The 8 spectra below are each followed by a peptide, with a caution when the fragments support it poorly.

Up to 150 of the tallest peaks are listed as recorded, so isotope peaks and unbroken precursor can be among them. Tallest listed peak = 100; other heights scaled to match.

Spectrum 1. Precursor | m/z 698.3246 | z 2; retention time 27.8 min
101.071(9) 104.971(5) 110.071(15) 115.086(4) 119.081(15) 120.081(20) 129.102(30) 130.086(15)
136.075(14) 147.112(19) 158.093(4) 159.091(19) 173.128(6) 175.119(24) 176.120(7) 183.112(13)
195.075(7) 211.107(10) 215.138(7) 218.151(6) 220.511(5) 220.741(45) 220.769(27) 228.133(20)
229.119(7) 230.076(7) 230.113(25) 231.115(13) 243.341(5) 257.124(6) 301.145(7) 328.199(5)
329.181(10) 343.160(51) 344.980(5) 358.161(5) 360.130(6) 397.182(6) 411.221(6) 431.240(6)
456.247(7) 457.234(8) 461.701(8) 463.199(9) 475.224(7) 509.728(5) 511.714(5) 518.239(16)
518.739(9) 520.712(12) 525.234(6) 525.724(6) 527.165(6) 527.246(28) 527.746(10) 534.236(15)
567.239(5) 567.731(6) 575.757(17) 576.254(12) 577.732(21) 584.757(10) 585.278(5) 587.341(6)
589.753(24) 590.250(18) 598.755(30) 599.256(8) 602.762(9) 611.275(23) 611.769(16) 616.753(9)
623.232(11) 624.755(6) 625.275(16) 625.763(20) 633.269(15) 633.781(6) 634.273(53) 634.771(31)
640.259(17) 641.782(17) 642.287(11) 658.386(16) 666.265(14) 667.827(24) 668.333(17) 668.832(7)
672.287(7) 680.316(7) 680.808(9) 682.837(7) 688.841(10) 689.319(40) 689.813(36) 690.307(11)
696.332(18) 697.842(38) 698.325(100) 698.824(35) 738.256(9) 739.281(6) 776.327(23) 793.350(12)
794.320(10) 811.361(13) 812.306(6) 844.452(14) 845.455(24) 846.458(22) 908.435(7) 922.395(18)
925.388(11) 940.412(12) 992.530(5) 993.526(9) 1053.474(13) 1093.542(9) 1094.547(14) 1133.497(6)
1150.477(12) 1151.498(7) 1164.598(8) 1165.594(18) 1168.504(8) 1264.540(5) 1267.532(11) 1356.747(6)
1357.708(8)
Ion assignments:
- 147.11: y(1)
- 218.15: y(2)
- 587.34: y(5)
- 658.39: y(6)
- 811.36: y(7)
- 940.41: y(8)
- 1053.47: y(9)
- 527.25: y(9)²⁺
- 1168.50: y(10)
- 584.76: y(10)²⁺
- 641.78: y(11)²⁺
- 228.13: b(2)
- 343.16: b(3)
- 456.25: b(4)
- 585.28: b(5)
- 738.26: b(6)
- 922.40: b(8)
- 129.10: y(1)-H2O
- 130.09: y(1)-NH3
- 328.20: y(3)-H2O
- 329.18: y(3)-NH3
- 457.23: y(4)-NH3
- 793.35: y(7)-H2O
- 794.32: y(7)-NH3
- 397.18: y(7)-H2O²⁺
- 461.70: y(8)-H2O²⁺
- 518.24: y(9)-H2O²⁺
- 1151.50: y(10)-NH3
- 575.76: y(10)-H2O²⁺
- 1264.54: y(11)-H2O
- 633.27: y(11)-NH3²⁺
- 211.11: b(2)-NH3
- 689.32: parent-H2O²⁺
- 698.33: parent²⁺
- 358.16: int DLE
- 101.07: imm(Q)
- 518.74: y(9)-H2O²⁺ iso1
- 527.75: y(9)²⁺ iso1
- 576.25: y(10)-H2O²⁺ iso1
- 642.29: y(11)²⁺ iso1
- 698.82: parent²⁺ iso1
Match: LNDLEDALQQAK with a calcium ion in place of two protons (+37.947 Da); the site is not settled 90%
Protein's organism: Homo sapiens

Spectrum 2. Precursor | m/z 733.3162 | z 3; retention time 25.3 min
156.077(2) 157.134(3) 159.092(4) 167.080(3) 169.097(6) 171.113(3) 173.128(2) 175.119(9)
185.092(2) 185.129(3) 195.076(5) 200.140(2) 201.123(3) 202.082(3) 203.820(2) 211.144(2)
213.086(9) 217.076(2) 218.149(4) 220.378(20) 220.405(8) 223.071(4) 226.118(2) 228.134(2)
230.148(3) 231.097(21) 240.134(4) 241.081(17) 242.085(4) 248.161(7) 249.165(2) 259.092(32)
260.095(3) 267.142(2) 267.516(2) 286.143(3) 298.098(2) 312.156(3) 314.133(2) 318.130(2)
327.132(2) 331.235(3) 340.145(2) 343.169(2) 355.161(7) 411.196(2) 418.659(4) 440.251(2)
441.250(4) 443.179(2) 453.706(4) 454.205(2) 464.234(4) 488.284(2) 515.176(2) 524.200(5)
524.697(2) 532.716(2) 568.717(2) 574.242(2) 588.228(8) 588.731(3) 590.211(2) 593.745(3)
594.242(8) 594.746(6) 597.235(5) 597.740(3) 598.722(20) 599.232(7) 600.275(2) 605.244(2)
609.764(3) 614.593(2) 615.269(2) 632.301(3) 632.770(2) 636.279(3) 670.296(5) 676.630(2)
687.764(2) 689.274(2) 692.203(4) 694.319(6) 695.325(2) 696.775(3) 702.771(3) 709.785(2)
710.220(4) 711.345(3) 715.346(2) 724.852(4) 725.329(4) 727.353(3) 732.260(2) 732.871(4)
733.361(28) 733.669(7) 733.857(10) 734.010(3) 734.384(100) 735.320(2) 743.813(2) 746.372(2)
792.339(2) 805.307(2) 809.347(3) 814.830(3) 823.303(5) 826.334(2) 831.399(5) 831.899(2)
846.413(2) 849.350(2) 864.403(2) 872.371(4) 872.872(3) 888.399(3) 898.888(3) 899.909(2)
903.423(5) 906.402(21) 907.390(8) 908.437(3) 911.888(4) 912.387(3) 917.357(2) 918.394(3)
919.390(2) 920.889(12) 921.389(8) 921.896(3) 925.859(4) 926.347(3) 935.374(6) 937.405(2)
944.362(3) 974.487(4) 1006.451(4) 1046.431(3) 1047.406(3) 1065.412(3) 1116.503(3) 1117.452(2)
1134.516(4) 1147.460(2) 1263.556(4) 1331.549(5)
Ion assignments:
- 248.16: y(2)
- 464.23: y(4)
- 694.32: y(6)
- 809.35: y(7)
- 906.40: y(8)
- 453.71: y(8)²⁺
- 872.37: y(16)²⁺
- 920.89: y(17)²⁺
- 259.09: b(2)
- 1065.41: b(10)
- 230.15: y(2)-H2O
- 888.40: y(8)-H2O
- 1116.50: y(10)-NH3
- 911.89: y(17)-H2O²⁺
- 241.08: b(2)-H2O
- 340.15: b(3)-H2O
- 1047.41: b(10)-H2O
- 231.10: a(2)
- 240.13: int PAA
- 312.16: int VPD
- 314.13: int PDT
- 318.13: int TES
- 443.18: int PDTE
- 242.09: b(2)-H2O iso1
- 249.17: y(2) iso1
- 260.10: b(2) iso1
- 454.21: y(8)²⁺ iso1
- 695.33: y(6) iso1
- 872.87: y(16)²⁺ iso1
- 912.39: y(17)-H2O²⁺ iso1
- 921.39: y(17)²⁺ iso1
- 921.90: y(17)²⁺ iso2
Match: EEVPAADLSDQVPDTESETK with a calcium ion in place of two protons (+37.947 Da); the site is not settled 90%
Protein's organism: Bos taurus

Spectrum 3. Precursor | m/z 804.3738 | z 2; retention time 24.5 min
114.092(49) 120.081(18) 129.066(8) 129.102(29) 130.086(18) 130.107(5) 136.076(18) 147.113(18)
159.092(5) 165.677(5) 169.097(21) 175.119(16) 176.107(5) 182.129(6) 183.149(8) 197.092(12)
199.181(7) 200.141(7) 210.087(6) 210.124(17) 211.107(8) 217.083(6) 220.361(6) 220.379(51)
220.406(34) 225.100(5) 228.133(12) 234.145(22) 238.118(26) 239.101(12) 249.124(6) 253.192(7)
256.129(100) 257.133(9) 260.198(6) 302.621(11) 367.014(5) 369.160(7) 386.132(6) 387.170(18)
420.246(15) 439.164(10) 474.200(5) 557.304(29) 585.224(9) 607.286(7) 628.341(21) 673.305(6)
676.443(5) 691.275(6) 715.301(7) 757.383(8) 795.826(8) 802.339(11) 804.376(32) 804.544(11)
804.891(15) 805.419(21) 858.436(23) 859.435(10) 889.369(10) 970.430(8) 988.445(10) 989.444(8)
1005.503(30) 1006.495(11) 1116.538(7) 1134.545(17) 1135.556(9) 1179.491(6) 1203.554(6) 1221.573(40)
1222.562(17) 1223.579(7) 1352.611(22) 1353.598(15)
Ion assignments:
- 147.11: y(1)
- 234.15: y(2)
- 420.25: y(4)
- 557.30: y(5)
- 628.34: y(6)
- 757.38: y(7)
- 858.44: y(8)
- 1005.50: y(9)
- 1134.55: y(10)
- 1221.57: y(11)
- 1352.61: y(12)
- 256.13: b(2)
- 387.17: b(3)
- 474.20: b(4)
- 129.10: y(1)-H2O
- 130.09: y(1)-NH3
- 1116.54: y(10)-H2O
- 1203.55: y(11)-H2O
- 238.12: b(2)-H2O
- 239.10: b(2)-NH3
- 369.16: b(3)-H2O
- 114.09: a(1)
- 228.13: a(2)
- 804.38: parent²⁺
- 217.08: int SE
- 225.10: int HS
- 249.12: int FT
- 120.08: imm(F)
- 130.11: y(1)-H2O iso1
- 257.13: b(2) iso1
- 859.44: y(8) iso1
- 1135.56: y(10) iso1
Match: (+42.01)-VNMSEFTEAHSVSK 80%

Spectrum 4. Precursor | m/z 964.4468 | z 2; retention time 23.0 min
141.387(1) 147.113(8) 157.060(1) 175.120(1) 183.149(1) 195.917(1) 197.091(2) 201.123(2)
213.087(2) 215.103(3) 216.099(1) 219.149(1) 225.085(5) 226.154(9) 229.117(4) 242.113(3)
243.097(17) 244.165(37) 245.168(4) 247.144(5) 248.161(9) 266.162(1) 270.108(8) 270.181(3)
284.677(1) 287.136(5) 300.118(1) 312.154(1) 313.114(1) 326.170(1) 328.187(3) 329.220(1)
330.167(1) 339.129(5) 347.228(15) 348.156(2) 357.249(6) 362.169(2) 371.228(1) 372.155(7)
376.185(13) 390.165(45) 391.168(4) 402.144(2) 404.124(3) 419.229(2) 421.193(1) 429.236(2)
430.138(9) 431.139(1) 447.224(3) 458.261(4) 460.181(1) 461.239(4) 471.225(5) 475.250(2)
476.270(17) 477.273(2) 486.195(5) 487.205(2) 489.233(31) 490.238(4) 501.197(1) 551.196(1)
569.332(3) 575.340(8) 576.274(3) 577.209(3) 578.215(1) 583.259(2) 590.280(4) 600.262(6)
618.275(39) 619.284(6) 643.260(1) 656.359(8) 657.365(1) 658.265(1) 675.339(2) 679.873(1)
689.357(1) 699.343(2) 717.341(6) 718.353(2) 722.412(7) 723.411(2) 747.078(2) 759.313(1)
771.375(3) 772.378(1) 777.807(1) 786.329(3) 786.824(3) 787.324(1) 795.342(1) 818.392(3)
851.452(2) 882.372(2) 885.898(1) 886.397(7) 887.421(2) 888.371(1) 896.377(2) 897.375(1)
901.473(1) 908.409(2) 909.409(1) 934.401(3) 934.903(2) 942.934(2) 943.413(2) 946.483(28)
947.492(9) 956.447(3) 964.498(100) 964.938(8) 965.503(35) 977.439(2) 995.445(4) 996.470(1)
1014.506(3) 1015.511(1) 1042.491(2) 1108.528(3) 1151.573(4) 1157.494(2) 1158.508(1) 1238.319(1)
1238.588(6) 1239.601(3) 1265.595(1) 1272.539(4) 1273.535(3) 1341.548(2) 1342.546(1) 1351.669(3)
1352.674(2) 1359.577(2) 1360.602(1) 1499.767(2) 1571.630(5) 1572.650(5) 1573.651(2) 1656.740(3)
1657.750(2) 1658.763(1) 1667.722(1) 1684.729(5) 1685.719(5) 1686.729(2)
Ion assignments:
- 147.11: y(1)
- 244.17: y(2)
- 357.25: y(3)
- 569.33: y(5)
- 656.36: y(6)
- 771.38: y(7)
- 886.40: y(8)
- 1014.51: y(9)
- 1151.57: y(10)
- 1238.59: y(11)
- 1351.67: y(12)
- 270.11: b(2)
- 430.14: b(3)
- 577.21: b(4)
- 1042.49: b(8)
- 1157.49: b(9)
- 1272.54: b(10)
- 1359.58: b(11)
- 1571.63: b(13)
- 786.33: b(13)²⁺
- 1684.73: b(14)
- 226.15: y(2)-H2O
- 885.90: y(15)-NH3²⁺
- 759.31: b(6)-H2O
- 896.38: b(7)-H2O
- 1341.55: b(11)-H2O
- 777.81: b(13)-NH3²⁺
- 1667.72: b(14)-NH3
- 882.37: b(15)-H2O²⁺
- 242.11: a(2)
- 402.14: a(3)
- 300.12: int DSP
- 326.17: int PDL
- 245.17: y(2) iso1
- 431.14: b(3) iso1
- 578.22: b(4) iso1
- 657.37: y(6) iso1
- 772.38: y(7) iso1
- 786.82: b(13)²⁺ iso1
- 787.32: b(13)²⁺ iso2
- 897.38: b(7)-H2O iso1
- 1015.51: y(9) iso1
- 1239.60: y(11) iso1
- 1273.54: b(10) iso1
- 1342.55: b(11)-H2O iso1
- 1352.67: y(12) iso1
- 1685.72: b(14) iso1
- 1686.73: b(14) iso2
Match: (+26.02)-NEC(+57.02)FLSHKDDSPDLPK 85%
Precursor mass error: +0.5 ppm
Bonds covered: 13 of 15
Protein's organism: Bos taurus
Residues the ladder does not order: N1-E2, P12-D13

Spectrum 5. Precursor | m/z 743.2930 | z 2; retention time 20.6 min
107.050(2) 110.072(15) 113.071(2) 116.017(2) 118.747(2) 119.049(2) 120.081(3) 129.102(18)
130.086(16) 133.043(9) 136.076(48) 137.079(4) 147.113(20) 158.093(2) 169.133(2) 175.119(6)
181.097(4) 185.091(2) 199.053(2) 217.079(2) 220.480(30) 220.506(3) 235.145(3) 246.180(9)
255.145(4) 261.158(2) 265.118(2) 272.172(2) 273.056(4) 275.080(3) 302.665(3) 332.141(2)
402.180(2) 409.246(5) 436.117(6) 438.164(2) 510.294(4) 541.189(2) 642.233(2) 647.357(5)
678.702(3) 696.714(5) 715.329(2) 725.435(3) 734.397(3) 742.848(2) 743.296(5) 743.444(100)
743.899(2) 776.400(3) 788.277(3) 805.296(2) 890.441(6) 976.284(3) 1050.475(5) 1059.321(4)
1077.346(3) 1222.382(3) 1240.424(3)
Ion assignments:
- 147.11: y(1)
- 246.18: y(2)
- 409.25: y(3)
- 510.29: y(4)
- 647.36: y(5)
- 776.40: y(6)
- 890.44: y(7)
- 1050.48: y(8)
- 273.06: b(2)
- 436.12: b(3)
- 976.28: b(7)
- 1077.35: b(8)
- 1240.42: b(9)
- 129.10: y(1)-H2O
- 130.09: y(1)-NH3
- 1059.32: b(8)-H2O
- 1222.38: b(9)-H2O
- 116.02: a(1)
- 743.30: parent²⁺
- 265.12: int TY
- 275.08: int C(+57.02)N
- 402.18: int HTY
- 110.07: imm(H)
- 133.04: imm(C(cam))
- 136.08: imm(Y)
- 137.08: imm(Y) iso1
Match: C(+39.99)EYC(+57.02)NEHTYVK 75%

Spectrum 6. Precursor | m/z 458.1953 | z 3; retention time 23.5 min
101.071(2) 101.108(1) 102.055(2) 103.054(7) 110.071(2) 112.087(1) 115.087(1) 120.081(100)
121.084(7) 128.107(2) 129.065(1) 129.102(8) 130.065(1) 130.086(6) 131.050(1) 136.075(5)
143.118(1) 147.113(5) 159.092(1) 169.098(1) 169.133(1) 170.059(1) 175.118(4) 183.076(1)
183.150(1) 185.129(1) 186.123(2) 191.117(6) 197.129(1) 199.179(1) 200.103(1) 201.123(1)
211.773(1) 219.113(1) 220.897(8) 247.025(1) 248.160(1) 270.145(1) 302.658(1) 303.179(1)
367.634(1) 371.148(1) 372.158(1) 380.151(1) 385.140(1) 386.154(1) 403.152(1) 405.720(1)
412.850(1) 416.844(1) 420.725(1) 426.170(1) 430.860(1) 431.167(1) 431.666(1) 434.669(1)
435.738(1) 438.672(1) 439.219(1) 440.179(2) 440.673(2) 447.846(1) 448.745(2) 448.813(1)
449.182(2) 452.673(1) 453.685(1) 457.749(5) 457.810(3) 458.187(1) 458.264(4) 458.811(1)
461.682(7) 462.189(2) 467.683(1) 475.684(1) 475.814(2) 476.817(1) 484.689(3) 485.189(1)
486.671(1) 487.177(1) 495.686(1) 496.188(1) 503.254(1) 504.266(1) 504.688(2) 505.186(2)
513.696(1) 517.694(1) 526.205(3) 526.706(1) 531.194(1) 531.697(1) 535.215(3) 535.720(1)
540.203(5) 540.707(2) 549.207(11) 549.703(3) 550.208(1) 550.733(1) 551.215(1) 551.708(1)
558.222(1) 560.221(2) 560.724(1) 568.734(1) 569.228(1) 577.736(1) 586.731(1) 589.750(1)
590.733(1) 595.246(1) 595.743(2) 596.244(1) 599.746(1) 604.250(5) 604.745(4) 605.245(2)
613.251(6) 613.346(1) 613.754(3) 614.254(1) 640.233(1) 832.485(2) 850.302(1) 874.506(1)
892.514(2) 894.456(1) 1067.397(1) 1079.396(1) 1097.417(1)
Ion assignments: none
Match: no confident match

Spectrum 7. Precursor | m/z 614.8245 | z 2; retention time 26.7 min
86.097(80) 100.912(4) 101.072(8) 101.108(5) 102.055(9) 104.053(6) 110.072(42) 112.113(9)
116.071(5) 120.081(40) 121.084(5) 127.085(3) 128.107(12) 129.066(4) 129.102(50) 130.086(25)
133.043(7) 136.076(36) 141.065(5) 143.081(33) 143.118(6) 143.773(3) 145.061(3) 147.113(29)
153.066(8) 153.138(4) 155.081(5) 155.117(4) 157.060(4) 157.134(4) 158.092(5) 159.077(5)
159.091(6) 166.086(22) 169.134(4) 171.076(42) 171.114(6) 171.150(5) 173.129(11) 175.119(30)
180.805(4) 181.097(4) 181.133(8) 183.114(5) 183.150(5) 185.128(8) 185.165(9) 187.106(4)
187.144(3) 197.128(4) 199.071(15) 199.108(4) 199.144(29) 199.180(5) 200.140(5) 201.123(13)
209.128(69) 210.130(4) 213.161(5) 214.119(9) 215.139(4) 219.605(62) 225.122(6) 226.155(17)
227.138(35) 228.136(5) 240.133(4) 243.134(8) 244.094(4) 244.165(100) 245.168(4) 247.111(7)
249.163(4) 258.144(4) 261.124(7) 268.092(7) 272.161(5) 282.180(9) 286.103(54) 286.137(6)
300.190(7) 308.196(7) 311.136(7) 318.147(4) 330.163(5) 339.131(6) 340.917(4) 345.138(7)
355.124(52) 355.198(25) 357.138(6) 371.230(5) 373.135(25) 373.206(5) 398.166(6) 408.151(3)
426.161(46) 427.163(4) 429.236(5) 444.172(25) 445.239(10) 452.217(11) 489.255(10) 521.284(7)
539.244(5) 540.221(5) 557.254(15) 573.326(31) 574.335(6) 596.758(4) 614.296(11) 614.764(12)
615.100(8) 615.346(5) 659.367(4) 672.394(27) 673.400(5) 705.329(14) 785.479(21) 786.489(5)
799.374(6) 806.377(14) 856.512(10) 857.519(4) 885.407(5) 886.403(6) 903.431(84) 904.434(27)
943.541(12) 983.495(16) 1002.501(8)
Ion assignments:
- 147.11: y(1)
- 244.17: y(2)
- 373.21: y(3)
- 573.33: y(5)
- 672.39: y(6)
- 785.48: y(7)
- 856.51: y(8)
- 943.54: y(9)
- 171.08: b(2)
- 286.10: b(3)
- 373.14: b(4)
- 444.17: b(5)
- 557.25: b(6)
- 129.10: y(1)-H2O
- 130.09: y(1)-NH3
- 226.16: y(2)-H2O
- 227.14: y(2)-NH3
- 355.20: y(3)-H2O
- 153.07: b(2)-H2O
- 268.09: b(3)-H2O
- 355.12: b(4)-H2O
- 426.16: b(5)-H2O
- 539.24: b(6)-H2O
- 143.08: a(2)
- 345.14: a(4)
- 141.07: int SA-H2O
- 157.13: int AL-CO
- 159.08: int SA
- 173.13: int SL-CO
- 183.11: int SL-H2O
- 185.13: int AL
- 185.17: int LV-CO
- 187.11: int VS
- 201.12: int SL
- 213.16: int LV
- 215.14: int LE-CO
- 225.12: int LE-H2O
- 243.13: int LE
- 272.16: int SAL
- 282.18: int LVS-H2O
- 300.19: int LVS
- 330.16: int SLE
- 371.23: int SALV
- 429.24: int VSLE
- 86.10: imm(L/I)
- 101.11: imm(K)
- 102.06: imm(E)
- 245.17: y(2) iso1
- 427.16: b(5)-H2O iso1
- 574.34: y(5) iso1
- 673.40: y(6) iso1
- 786.49: y(7) iso1
- 857.52: y(8) iso1
Match: (+26.02)-SGDSALVSLEPK 90%
Precursor mass error: -0.2 ppm
Bonds covered: 9 of 11
Protein's organism: Plasmodium falciparum
Residues the ladder does not order: S1-G2, S8-L9

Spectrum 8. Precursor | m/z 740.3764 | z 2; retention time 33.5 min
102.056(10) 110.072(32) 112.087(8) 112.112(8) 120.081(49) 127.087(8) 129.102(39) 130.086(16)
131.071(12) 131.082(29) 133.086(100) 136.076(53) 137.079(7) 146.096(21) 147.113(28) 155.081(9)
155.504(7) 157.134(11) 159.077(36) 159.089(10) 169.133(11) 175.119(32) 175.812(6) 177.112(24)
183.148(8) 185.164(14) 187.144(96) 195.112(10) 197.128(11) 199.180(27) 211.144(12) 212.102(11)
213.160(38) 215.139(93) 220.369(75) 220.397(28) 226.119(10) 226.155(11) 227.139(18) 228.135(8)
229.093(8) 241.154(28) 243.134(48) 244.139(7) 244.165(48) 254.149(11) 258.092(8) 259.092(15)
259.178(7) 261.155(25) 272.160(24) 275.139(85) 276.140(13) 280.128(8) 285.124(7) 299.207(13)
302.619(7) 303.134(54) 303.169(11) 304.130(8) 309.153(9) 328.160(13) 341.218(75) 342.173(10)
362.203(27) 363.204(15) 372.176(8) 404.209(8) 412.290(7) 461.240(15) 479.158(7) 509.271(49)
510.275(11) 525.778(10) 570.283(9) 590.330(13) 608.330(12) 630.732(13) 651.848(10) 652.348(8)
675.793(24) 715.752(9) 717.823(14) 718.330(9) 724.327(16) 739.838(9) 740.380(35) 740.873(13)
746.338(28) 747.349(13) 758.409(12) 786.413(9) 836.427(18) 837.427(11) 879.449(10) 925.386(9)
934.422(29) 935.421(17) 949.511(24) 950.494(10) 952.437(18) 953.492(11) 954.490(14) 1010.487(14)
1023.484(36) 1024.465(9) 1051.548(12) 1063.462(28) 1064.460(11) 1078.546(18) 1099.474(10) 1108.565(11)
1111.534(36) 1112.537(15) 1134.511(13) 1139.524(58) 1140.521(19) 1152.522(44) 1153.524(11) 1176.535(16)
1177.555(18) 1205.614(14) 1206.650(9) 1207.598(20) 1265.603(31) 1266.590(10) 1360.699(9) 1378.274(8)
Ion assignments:
- 147.11: y(1)
- 244.17: y(2)
- 341.22: y(3)
- 952.44: y(8)
- 1023.48: y(9)
- 1152.52: y(10)
- 1265.60: y(11)
- 215.14: b(2)
- 879.45: b(8)
- 1010.49: b(9)
- 1139.52: b(10)
- 129.10: y(1)-H2O
- 130.09: y(1)-NH3
- 226.16: y(2)-H2O
- 227.14: y(2)-NH3
- 934.42: y(8)-H2O
- 1134.51: y(10)-H2O
- 197.13: b(2)-H2O
- 187.14: a(2)
- 1111.53: a(10)
- 102.06: imm(E)
- 935.42: y(8)-H2O iso1
- 1112.54: a(10) iso1
- 1140.52: b(10) iso1
- 1153.52: y(10) iso1
Match: TLIEALDTMEPPK, carrying a sodium ion in place of a proton (+21.982 Da) at an undetermined site 90%
Protein's organism: Plasmodium falciparum

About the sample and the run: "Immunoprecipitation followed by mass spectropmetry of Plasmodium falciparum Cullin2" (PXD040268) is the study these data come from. Species of origin: Plasmodium falciparum 3D7. Sample details: material: asexual blood-stage parasites (saponin-isolated); genotype: PfCullin-2-cDDHA knock-in (HA-tagged); treatment: bait PfCullin-2-HA; extract: anti-HA immunoprecipitate. Proteins were cut into peptides with trypsin. Instrument: Q Exactive HF, HCD.